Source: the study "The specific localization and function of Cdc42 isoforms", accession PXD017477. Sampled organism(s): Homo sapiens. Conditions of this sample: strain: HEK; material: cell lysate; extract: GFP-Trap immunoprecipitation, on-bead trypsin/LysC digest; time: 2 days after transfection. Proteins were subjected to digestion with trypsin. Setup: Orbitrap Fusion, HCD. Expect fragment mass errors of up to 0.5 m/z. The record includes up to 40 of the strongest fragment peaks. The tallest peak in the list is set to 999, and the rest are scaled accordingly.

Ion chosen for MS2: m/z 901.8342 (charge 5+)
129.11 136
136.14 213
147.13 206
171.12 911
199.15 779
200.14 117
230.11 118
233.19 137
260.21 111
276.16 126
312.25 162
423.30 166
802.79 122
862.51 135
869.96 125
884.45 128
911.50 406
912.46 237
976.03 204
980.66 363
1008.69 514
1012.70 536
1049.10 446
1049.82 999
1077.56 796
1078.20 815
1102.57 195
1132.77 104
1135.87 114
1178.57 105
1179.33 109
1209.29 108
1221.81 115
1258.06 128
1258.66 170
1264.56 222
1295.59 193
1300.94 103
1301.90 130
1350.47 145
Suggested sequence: unidentified
Measured neutral mass: 4504.135 Da